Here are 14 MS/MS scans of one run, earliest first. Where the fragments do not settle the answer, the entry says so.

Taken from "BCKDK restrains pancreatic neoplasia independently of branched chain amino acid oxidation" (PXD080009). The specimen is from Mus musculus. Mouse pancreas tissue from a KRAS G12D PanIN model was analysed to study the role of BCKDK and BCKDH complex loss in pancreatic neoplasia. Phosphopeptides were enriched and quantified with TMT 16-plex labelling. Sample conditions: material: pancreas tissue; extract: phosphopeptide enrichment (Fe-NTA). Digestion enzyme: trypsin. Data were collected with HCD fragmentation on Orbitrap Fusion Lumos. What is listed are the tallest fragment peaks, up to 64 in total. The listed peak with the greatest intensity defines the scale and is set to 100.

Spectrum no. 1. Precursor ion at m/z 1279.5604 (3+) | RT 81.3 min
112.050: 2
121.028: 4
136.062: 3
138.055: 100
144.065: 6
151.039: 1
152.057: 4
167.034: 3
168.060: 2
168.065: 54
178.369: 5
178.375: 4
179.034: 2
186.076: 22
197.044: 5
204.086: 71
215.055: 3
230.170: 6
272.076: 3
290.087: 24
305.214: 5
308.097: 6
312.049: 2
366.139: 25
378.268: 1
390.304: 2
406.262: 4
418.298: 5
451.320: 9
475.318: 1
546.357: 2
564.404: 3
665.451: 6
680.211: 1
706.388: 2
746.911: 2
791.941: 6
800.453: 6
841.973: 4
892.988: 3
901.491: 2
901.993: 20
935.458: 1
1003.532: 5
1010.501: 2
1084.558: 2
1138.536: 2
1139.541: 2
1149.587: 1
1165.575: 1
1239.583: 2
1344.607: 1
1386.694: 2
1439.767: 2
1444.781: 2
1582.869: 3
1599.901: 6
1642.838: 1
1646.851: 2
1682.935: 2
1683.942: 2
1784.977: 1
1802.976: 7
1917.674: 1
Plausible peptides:
* (tmtpro)-LGAC(cam)N(HexNAc4Hex5NeuGc2)DTLK(tmtpro) [0.90]
Elemental formula: C140[13C]14H256N20[15N]4O84S
Monoisotopic mass: 3835.6570 Da
From protein: Antithrombin-III (Serpinc1, P32261)
Location: 125-133
Peaks accounted for:
451.320: y1
564.404: y2
665.451: y3
418.298: b1
475.318: b2
546.357: b3
706.388: b4
935.458: b6
1149.587: b8
1165.575: y8-NH3
390.304: a1
138.055: HexNAc fragment oxonium
144.065: HexNAc fragment oxonium
168.065: HexNAc-2H2O oxonium
186.076: HexNAc-H2O oxonium
204.086: HexNAc oxonium
290.087: NeuGc-H2O oxonium
308.097: NeuGc oxonium
366.139: HexHexNAc oxonium
800.453: Y0++
901.993: Y1++
1003.532: Y2++
1084.558: Y3++
1599.901: Y0
1802.976: Y1
305.214: whole tag

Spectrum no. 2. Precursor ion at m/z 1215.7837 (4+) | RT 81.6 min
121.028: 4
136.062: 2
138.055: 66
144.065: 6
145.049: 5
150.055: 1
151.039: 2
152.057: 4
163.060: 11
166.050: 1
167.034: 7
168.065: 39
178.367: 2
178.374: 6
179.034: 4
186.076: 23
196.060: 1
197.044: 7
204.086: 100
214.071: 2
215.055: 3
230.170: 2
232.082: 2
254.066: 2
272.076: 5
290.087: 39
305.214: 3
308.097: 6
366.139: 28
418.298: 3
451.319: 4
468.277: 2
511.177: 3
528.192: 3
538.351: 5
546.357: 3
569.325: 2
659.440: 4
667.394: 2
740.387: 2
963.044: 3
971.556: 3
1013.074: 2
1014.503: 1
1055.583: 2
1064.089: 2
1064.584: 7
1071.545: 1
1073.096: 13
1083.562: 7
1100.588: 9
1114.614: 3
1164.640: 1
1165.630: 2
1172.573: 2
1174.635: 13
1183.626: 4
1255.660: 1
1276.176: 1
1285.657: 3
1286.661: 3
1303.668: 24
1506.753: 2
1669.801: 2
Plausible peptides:
* (tmtpro)-LGAINSTLSNESK(tmtpro) plus an N-glycan near 2918 Da; its composition is open [0.90]
Peaks accounted for:
451.319: y1
538.351: y2
667.394: y3
418.298: b1
546.357: b3
659.440: b4
1064.584: y7-H2O
138.055: HexNAc fragment oxonium
144.065: HexNAc fragment oxonium
168.065: HexNAc-2H2O oxonium
186.076: HexNAc-H2O oxonium
204.086: HexNAc oxonium
290.087: NeuGc-H2O oxonium
308.097: NeuGc oxonium
366.139: HexHexNAc oxonium
528.192: Hex2HexNAc oxonium
971.556: Y0++
1073.096: Y1++
1174.635: Y2++
1255.660: Y3++
305.214: whole tag

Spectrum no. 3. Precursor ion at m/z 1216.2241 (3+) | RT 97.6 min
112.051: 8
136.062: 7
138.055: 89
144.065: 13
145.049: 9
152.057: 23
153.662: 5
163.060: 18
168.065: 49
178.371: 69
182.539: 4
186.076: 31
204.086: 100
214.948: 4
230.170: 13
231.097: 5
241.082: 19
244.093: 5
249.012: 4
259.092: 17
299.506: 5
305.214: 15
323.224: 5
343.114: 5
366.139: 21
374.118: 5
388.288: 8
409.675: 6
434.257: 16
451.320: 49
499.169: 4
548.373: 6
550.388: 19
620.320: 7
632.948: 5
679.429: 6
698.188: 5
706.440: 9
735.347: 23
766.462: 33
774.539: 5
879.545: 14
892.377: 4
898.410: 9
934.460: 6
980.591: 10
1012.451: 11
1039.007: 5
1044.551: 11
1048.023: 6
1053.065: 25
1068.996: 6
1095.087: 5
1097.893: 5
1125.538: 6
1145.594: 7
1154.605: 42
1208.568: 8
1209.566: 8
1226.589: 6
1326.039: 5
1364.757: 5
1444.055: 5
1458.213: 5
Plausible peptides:
* (tmtpro)-EADDYN(HexNAc2Hex7)LTISEVK(tmtpro) as its M+1 isotope [0.90]
Elemental formula: C138[13C]14H247N19[15N]4O77
Monoisotopic mass: 3644.6470 Da
From protein: Mucin-1 (Muc1, Q02496)
Location: 503-515
Peaks accounted for:
451.320: y1
550.388: y2
679.429: y3
766.462: y4
879.545: y5
980.591: y6
434.257: b1
620.320: b3
735.347: b4
898.410: b5
1012.451: b6
1125.538: b7
1226.589: b8
1208.568: b8-H2O
1209.566: b8-NH3
138.055: HexNAc fragment oxonium
144.065: HexNAc fragment oxonium
168.065: HexNAc-2H2O oxonium
186.076: HexNAc-H2O oxonium
204.086: HexNAc oxonium
366.139: HexHexNAc oxonium
1053.065: Y0++
1154.605: Y1++
305.214: whole tag

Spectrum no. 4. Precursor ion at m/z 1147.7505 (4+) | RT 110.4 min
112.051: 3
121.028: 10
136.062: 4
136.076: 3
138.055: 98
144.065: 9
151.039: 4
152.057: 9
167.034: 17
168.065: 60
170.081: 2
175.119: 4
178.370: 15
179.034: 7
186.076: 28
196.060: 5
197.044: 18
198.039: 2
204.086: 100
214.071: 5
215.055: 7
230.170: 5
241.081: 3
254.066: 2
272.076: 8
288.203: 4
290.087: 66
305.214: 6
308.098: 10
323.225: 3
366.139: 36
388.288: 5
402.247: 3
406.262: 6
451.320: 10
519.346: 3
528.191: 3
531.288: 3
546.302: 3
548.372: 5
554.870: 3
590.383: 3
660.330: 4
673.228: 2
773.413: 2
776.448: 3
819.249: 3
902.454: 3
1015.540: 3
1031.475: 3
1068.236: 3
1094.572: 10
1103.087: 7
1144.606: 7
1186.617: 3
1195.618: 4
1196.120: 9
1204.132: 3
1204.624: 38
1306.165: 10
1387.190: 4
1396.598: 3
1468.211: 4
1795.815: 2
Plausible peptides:
* (tmtpro)-TLAGEN(HexNAc4Hex5Fuc1NeuGc2)QTALEIEELNR [0.90]
Elemental formula: C177[13C]7H304N30[15N]2O101
Monoisotopic mass: 4586.9811 Da
From protein: Laminin subunit gamma-1 (Lamc1, P02468)
Location: 1216-1232
Peaks accounted for:
175.119: y1
402.247: y3
531.288: y4
660.330: y5
773.413: y6
902.454: y7
1015.540: y8
406.262: b1
519.346: b2
590.383: b3
776.448: b5
138.055: HexNAc fragment oxonium
144.065: HexNAc fragment oxonium
168.065: HexNAc-2H2O oxonium
186.076: HexNAc-H2O oxonium
204.086: HexNAc oxonium
290.087: NeuGc-H2O oxonium
308.098: NeuGc oxonium
366.139: HexHexNAc oxonium
528.191: Hex2HexNAc oxonium
1103.087: Y0++
1204.624: Y1++
1306.165: Y2++
1387.190: Y3++
1468.211: Y4++
305.214: whole tag

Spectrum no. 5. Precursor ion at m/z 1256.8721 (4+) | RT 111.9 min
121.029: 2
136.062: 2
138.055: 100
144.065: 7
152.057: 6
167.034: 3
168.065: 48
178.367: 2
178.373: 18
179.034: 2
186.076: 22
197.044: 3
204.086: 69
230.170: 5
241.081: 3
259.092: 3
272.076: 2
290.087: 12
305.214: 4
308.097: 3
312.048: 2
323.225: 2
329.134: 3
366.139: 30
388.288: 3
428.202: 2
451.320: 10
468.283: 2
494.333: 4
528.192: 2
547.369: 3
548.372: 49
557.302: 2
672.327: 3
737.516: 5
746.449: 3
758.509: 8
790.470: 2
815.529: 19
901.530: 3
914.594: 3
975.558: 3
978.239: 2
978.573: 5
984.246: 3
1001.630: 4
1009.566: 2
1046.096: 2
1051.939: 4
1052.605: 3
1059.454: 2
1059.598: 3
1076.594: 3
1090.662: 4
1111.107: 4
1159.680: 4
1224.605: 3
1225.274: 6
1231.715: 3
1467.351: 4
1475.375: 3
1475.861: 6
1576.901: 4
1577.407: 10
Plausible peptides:
* (tmtpro)-K(tmtpro)LHINYNN(HexNAc4Hex4NeuGc2)LTESVGPLPK(tmtpro) [0.90]
Elemental formula: C194[13C]21H350N34[15N]6O94
Monoisotopic mass: 5023.4364 Da
From protein: Lumican (Lum, P51885)
Location: 120-137
Peaks accounted for:
451.320: y1
548.372: y2
758.509: y4
815.529: y5
914.594: y6
1001.630: y7
1231.715: y9
737.516: b1
494.333: b3++
746.449: b7++
901.530: b10-H2O++
1009.566: b12-H2O++
1059.598: b13-NH3++
138.055: HexNAc fragment oxonium
144.065: HexNAc fragment oxonium
168.065: HexNAc-2H2O oxonium
186.076: HexNAc-H2O oxonium
204.086: HexNAc oxonium
290.087: NeuGc-H2O oxonium
308.097: NeuGc oxonium
366.139: HexHexNAc oxonium
528.192: Hex2HexNAc oxonium
1475.375: Y0++
1576.901: Y1++
305.214: whole tag
1577.407: Y1++ isotope

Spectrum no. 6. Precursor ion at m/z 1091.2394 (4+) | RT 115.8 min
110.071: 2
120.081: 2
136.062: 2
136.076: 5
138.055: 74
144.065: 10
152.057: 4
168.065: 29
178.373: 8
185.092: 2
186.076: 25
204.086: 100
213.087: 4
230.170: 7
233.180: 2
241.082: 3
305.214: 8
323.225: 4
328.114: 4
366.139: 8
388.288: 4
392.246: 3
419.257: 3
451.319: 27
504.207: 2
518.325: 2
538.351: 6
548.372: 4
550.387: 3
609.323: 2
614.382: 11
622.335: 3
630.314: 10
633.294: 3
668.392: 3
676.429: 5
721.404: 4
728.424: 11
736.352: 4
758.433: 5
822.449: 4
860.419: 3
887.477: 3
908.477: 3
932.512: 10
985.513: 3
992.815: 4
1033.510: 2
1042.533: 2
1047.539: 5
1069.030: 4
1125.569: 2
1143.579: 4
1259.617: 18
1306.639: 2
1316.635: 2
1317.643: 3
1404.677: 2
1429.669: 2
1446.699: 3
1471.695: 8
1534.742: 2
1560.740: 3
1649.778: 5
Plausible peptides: none found

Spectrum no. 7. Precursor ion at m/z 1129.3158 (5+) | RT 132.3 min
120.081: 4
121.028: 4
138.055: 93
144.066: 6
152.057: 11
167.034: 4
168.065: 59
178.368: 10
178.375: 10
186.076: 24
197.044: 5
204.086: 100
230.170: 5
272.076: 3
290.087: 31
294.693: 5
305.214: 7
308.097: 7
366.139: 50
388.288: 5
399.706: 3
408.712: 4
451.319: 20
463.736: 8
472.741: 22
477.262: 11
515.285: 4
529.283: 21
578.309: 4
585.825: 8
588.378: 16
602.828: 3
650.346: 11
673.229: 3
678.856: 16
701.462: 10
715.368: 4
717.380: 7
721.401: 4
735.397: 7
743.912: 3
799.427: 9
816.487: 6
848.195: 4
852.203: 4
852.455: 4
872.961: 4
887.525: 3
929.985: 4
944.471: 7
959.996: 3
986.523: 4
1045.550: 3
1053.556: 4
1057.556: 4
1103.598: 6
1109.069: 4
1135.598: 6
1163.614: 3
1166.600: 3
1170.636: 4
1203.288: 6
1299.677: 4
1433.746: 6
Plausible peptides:
* (tmtpro)-GDTHTQILEGLQFN(HexNAc4Hex5NeuGc2)LTQTSEADIHK(tmtpro) as its M+1 isotope [0.90]
Elemental formula: C220[13C]14H376N42[15N]4O112
Monoisotopic mass: 5640.5492 Da
Peaks accounted for:
451.319: y1
588.378: y2
294.693: y2++
701.462: y3
816.487: y4
887.525: y5
1103.598: y7
602.828: y8++
1433.746: y10
717.380: y10++
1053.556: y16++
477.262: b2
578.309: b3
715.368: b4
408.712: b5++
944.471: b6
472.741: b6++
1057.556: b7
529.283: b7++
1170.636: b8
585.825: b8++
1299.677: b9
650.346: b9++
678.856: b10++
735.397: b11++
799.427: b12++
872.961: b13++
929.985: b14++
986.523: b15++
959.996: y14-NH3++
1109.069: y17-H2O++
399.706: b5-H2O++
463.736: b6-H2O++
138.055: HexNAc fragment oxonium
144.066: HexNAc fragment oxonium
168.065: HexNAc-2H2O oxonium
186.076: HexNAc-H2O oxonium
204.086: HexNAc oxonium
290.087: NeuGc-H2O oxonium
308.097: NeuGc oxonium
366.139: HexHexNAc oxonium
1135.598: Y0+++
1203.288: Y1+++
120.081: immonium F
305.214: whole tag

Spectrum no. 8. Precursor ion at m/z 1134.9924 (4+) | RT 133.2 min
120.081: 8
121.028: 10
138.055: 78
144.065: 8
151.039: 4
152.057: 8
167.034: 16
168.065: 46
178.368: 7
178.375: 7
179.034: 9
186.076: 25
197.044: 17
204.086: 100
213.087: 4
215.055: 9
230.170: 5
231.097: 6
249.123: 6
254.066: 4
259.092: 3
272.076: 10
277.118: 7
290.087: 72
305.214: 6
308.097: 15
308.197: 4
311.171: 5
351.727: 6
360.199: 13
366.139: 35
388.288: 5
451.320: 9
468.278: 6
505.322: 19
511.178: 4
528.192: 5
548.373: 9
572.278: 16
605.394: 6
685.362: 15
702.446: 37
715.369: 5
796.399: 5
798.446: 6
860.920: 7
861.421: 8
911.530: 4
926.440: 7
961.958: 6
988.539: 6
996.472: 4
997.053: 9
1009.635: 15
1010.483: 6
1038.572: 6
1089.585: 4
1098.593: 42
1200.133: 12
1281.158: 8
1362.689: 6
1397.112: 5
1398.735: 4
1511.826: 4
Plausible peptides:
* (tmtpro)-YTGN(HexNAc4Hex5NeuGc3)ASALLILPDQGR [0.90]
Elemental formula: C177[13C]7H299N29[15N]2O99
Monoisotopic mass: 4535.9491 Da
From protein: Serine protease inhibitor A3K (Serpina3k, P07759)
Location: 267-282
Peaks accounted for:
360.199: y3
572.278: y5
685.362: y6
798.446: y7
911.530: y8
468.278: b1
138.055: HexNAc fragment oxonium
144.065: HexNAc fragment oxonium
168.065: HexNAc-2H2O oxonium
186.076: HexNAc-H2O oxonium
204.086: HexNAc oxonium
290.087: NeuGc-H2O oxonium
308.097: NeuGc oxonium
366.139: HexHexNAc oxonium
528.192: Hex2HexNAc oxonium
997.053: Y0++
1098.593: Y1++
1200.133: Y2++
1281.158: Y3++
213.087: int(PD)
305.214: whole tag

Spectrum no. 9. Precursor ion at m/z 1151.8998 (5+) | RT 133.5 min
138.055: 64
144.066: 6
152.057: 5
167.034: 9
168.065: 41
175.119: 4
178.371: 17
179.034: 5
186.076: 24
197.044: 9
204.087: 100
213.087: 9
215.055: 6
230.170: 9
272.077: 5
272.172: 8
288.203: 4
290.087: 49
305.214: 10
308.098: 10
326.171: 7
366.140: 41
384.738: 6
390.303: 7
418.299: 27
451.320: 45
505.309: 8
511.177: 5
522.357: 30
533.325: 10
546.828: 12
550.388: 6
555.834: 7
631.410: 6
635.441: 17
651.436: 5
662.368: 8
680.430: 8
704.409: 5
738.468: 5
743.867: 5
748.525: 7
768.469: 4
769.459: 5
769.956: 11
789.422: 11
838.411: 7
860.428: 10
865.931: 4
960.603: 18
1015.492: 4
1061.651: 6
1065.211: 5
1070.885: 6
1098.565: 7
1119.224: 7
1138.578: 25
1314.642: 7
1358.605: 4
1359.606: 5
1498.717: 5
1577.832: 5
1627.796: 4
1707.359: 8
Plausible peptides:
* (tmtpro)-LPFSPENTREEDFYVN(HexNAc4Hex5NeuGc3)ETSTVK(tmtpro) as its M+1 isotope [0.90]
Elemental formula: C226[13C]14H375N37[15N]4O119
Monoisotopic mass: 5753.4904 Da
From protein: Corticosteroid-binding globulin (Serpina6, Q06770)
Location: 202-223
Peaks accounted for:
451.320: y1
550.388: y2
651.436: y3
738.468: y4
418.299: b1
860.428: b12++
1015.492: b14++
390.303: a1
138.055: HexNAc fragment oxonium
144.066: HexNAc fragment oxonium
168.065: HexNAc-2H2O oxonium
186.076: HexNAc-H2O oxonium
204.087: HexNAc oxonium
290.087: NeuGc-H2O oxonium
308.098: NeuGc oxonium
366.140: HexHexNAc oxonium
1070.885: Y0+++
1138.578: Y1+++
1707.359: Y1++
305.214: whole tag

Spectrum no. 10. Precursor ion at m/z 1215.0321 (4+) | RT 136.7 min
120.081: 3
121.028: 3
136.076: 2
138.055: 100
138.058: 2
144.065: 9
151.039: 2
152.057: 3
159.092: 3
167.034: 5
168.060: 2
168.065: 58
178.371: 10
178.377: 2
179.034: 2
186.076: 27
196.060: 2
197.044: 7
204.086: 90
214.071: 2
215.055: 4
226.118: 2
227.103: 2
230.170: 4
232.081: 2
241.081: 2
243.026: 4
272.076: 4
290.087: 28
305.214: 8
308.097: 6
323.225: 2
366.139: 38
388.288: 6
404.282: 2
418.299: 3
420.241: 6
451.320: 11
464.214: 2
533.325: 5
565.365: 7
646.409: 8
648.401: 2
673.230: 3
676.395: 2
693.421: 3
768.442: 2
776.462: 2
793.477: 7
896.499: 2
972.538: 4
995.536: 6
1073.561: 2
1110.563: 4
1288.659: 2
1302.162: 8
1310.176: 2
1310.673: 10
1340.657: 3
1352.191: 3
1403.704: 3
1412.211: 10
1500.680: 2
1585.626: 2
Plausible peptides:
* (tmtpro)-DLLFSDDTEC(cam)LSNLQN(HexNAc4Hex5NeuGc2)K(tmtpro) [0.90]
Elemental formula: C184[13C]14H320N30[15N]4O102S
Monoisotopic mass: 4856.0970 Da
From protein: Inhibitor of carbonic anhydrase (Inhca, Q9DBD0)
Location: 649-665
Peaks accounted for:
451.320: y1
565.365: y2
693.421: y3
420.241: b1
533.325: b2
646.409: b3
793.477: b4
995.536: b6
1110.563: b7
1340.657: b9
1500.680: b10
676.395: y3-NH3
138.055: HexNAc fragment oxonium
144.065: HexNAc fragment oxonium
168.065: HexNAc-2H2O oxonium
186.076: HexNAc-H2O oxonium
204.086: HexNAc oxonium
290.087: NeuGc-H2O oxonium
308.097: NeuGc oxonium
366.139: HexHexNAc oxonium
1310.673: Y0++
1412.211: Y1++
120.081: immonium F
305.214: whole tag

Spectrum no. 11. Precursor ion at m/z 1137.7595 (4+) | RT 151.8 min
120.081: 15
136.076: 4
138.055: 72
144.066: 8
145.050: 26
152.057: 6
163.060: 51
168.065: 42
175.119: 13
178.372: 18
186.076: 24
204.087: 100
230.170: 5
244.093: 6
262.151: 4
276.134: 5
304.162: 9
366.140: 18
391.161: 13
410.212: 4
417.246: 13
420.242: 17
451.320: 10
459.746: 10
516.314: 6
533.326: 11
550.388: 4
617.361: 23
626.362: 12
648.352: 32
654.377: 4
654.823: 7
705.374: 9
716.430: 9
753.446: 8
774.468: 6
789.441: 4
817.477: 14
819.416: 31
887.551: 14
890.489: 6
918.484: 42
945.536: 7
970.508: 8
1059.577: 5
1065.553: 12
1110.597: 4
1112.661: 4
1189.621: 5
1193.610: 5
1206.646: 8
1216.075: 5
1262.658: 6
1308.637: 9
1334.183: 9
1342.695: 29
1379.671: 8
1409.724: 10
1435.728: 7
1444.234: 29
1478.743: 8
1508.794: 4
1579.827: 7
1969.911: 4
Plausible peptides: none found

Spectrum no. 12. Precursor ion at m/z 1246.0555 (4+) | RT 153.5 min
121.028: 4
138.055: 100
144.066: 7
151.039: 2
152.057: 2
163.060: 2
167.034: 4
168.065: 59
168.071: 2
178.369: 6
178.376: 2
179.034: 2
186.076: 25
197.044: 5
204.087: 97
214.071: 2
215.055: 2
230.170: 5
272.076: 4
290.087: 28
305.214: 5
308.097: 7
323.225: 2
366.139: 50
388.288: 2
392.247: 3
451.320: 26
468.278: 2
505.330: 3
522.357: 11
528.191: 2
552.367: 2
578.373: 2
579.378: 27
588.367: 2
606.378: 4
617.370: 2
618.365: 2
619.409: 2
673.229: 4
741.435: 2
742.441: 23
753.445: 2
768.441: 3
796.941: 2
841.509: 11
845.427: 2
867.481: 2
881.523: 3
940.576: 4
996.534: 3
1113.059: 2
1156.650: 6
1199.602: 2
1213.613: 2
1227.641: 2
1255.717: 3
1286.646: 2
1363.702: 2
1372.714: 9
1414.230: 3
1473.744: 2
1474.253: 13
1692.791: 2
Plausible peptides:
* (tmtpro)-SLTFN(HexNAc4Hex5NeuGc2)ESYQDVSEVVYGAK(tmtpro) [0.90]
Elemental formula: C195[13C]14H328N30[15N]4O103
Monoisotopic mass: 4980.1824 Da
From protein: Antithrombin-III (Serpinc1, P32261)
Location: 184-202
Peaks accounted for:
451.320: y1
522.357: y2
579.378: y3
742.441: y4
841.509: y5
940.576: y6
1156.650: y8
1255.717: y9
392.247: b1
505.330: b2
606.378: b3
753.445: b4
867.481: b5
996.534: b6
588.367: b3-H2O
138.055: HexNAc fragment oxonium
144.066: HexNAc fragment oxonium
168.065: HexNAc-2H2O oxonium
186.076: HexNAc-H2O oxonium
204.087: HexNAc oxonium
290.087: NeuGc-H2O oxonium
308.097: NeuGc oxonium
366.139: HexHexNAc oxonium
528.191: Hex2HexNAc oxonium
1372.714: Y0++
1474.253: Y1++
305.214: whole tag

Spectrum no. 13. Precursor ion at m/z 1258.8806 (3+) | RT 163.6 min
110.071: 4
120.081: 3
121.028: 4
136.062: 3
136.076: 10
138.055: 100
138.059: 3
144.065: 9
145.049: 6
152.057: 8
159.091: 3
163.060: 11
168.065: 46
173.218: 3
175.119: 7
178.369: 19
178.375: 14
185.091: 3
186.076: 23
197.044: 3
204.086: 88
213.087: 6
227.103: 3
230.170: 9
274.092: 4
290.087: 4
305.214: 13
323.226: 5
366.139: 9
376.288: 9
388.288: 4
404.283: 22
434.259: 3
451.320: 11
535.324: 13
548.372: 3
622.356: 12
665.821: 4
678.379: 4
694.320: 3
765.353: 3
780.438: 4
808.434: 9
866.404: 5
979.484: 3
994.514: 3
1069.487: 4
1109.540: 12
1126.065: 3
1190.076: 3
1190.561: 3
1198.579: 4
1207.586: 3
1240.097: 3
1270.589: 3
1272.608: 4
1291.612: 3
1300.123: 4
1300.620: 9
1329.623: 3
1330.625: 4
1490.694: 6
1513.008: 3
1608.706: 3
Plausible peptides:
* (tmtpro)-VMSWWDYGYQITAMAN(HexNAc2Hex6)R [0.90]
Elemental formula: C155[13C]7H245N27[15N]2O69S2
Monoisotopic mass: 3773.6171 Da
From protein: Dolichyl-diphosphooligosaccharide--protein glycosyltransferase subunit STT3A (Stt3a, P46978)
Location: 522-538
Peaks accounted for:
175.119: y1
404.283: b1
535.324: b2
622.356: b3
808.434: b4
994.514: b5
1109.540: b6
1272.608: b7
1329.623: b8
1270.589: y11-NH3
376.288: a1
780.438: a4
138.055: HexNAc fragment oxonium
144.065: HexNAc fragment oxonium
168.065: HexNAc-2H2O oxonium
186.076: HexNAc-H2O oxonium
204.086: HexNAc oxonium
366.139: HexHexNAc oxonium
1198.579: Y0++
1300.123: Y1++
136.076: immonium Y
159.091: immonium W
305.214: whole tag
1300.620: Y1++ isotope
1330.625: b8 isotope

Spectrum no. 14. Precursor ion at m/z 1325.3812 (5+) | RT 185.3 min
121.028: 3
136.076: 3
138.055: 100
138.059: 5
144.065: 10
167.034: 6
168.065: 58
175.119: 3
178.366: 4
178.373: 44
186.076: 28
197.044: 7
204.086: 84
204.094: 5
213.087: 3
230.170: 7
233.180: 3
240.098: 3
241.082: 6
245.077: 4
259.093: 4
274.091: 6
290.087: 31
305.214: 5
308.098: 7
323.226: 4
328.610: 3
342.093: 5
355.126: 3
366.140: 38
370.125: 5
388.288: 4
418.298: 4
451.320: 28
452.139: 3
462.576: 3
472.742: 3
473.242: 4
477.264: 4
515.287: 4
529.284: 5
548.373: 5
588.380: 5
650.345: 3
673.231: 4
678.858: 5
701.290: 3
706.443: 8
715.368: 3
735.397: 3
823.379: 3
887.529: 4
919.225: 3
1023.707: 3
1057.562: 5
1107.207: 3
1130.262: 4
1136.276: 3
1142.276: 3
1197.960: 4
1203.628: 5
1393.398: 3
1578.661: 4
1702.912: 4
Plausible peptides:
* (tmtpro)-GDTHTQILEGLQFN(HexNAc5Hex8NeuGc3)LTQTAEADIHK(tmtpro) as its M+1 isotope [0.90]
Elemental formula: C257[13C]14H436N44[15N]4O140
Monoisotopic mass: 6620.8824 Da
From protein: Serpina1 DOM-7 (Serpina1d, A0A2P9DUN6)
Location: 88-112
Peaks accounted for:
451.320: y1
588.380: y2
887.529: y5
477.264: b2
715.368: b4
472.742: b6++
1057.562: b7
529.284: b7++
650.345: b9++
678.858: b10++
735.397: b11++
138.055: HexNAc fragment oxonium
144.065: HexNAc fragment oxonium
168.065: HexNAc-2H2O oxonium
186.076: HexNAc-H2O oxonium
204.086: HexNAc oxonium
290.087: NeuGc-H2O oxonium
308.098: NeuGc oxonium
366.140: HexHexNAc oxonium
1130.262: Y0+++
1197.960: Y1+++
305.214: whole tag
473.242: b6++ isotope